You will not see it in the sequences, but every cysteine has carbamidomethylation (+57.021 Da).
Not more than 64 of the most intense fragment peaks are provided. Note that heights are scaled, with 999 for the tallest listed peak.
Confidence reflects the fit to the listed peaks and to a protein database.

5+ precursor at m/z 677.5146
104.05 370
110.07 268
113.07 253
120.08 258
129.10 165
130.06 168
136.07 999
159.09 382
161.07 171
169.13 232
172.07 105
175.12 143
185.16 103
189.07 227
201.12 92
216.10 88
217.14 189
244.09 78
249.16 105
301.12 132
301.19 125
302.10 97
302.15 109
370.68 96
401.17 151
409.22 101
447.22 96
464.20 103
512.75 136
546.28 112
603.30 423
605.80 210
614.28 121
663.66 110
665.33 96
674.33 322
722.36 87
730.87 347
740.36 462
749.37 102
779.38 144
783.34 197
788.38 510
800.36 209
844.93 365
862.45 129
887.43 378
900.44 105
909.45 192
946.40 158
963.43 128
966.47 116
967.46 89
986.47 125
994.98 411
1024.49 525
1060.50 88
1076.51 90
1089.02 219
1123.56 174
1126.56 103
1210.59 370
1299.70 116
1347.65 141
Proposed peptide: VGDEVNWYLMGMGNEIDLHSVHFHGHSFR
Conf.: 99%
Molecular formula: C151H215N43O43S2
Calculated monoisotopic mass: 3382.5400 Da
Intensity explained: 84%
Species: Zalophus californianus
Peptide ends: one end was not made by the enzyme
Residues whose order the peaks leave open: V1-E4, V5-N6, S27-F28
Peak assignments: {"175.12": "y1", "409.22": "y3", "546.28": "y4", "603.30": "y5", "302.15": "y5^2", "740.36": "y6", "370.68": "y6^2", "887.43": "y7", "1024.49": "y8", "512.75": "y8^2", "1123.56": "y9", "1210.59": "y10", "605.80": "y10^2", "1347.65": "y11", "674.33": "y11^2", "730.87": "y12^2", "788.38": "y13^2", "844.93": "y14^2", "909.45": "y15^2", "966.47": "y16^2", "994.98": "y17^2", "663.66": "y17^3", "1060.50": "y18^2", "1089.02": "y19^2", "401.17": "b4", "614.28": "b6", "800.36": "b7", "963.43": "b8", "1076.51": "b9", "665.33": "y11-H2O^2", "779.38": "y13-H2O^2", "900.44": "y15-H2O^2", "986.47": "y17-NH3^2", "783.34": "b7-NH3", "946.40": "b8-NH3", "129.10": "a2", "161.07": "int MG-CO", "172.07": "int GN", "189.07": "int MG", "216.10": "int NE-CO", "244.09": "int NE", "302.10": "int GDE", "464.20": "int NWY", "104.05": "immonium M", "110.07": "immonium H", "120.08": "immonium F", "136.07": "immonium Y", "159.09": "immonium W"}

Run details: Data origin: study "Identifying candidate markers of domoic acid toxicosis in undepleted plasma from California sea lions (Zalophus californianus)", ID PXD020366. Taxon: Zalophus californianus. Sample details: material: plasma, undepleted. Proteins were subjected to digestion with trypsin. MS instrument: Orbitrap Fusion Lumos.